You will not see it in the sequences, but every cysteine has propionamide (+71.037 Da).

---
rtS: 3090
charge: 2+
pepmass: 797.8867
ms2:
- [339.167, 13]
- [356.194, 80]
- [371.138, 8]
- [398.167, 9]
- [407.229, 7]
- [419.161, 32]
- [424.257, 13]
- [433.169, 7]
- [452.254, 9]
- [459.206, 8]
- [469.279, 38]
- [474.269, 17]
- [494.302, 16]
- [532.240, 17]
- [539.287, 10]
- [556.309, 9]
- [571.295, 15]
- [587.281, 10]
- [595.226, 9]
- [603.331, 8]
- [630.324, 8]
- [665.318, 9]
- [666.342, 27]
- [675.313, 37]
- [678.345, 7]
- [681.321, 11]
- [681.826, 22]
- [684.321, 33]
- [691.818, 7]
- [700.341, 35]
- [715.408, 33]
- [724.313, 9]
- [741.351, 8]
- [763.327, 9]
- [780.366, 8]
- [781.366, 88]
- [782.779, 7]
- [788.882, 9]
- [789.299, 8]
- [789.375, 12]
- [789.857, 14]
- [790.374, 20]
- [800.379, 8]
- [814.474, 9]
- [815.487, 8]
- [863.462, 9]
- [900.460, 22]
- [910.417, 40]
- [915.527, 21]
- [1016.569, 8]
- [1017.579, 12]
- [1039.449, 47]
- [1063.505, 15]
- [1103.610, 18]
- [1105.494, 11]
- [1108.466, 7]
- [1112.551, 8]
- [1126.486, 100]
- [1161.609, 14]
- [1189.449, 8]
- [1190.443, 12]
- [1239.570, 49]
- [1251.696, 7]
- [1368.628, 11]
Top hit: INQLSEEN(+0.98)GDLSFK
Estimated confidence: very strong
Calculated mass: 1593.7522 Da | Mass error: +4.1 ppm | Bond coverage: 9 of 13 | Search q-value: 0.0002 | Protein: Nuclear mitotic apparatus protein 1 (NUMA1, Q14980) | Residues: 313-326 | Neutral mass: 1593.759 Da
Annotated peaks:
- b3-NH3, 339.167
- b3, 356.194
- b4-NH3, 452.254
- LSEE internal, 459.206
- b4, 469.279
- y4, 494.302
- b5-NH3, 539.287
- b5, 556.309
- y6, 666.342
- y12-H2O 2+, 675.313
- y12 2+, 684.321
- y13 2+, 741.351
- y7, 781.366
- precursor-H2O 2+, 788.882
- precursor-NH3 2+, 789.375
- y8, 910.417
- y9, 1039.449
- y10-H2O, 1108.466
- y10, 1126.486
- y11, 1239.570

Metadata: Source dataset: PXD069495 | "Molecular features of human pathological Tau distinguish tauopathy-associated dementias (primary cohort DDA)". Organism(s): Homo sapiens. Sample conditions: material: cerebral cortex; clinical group: chronic traumatic encephalopathy; extract: sarkosyl-insoluble fraction. Digested with trypsin. Source instrument: timsTOF Pro.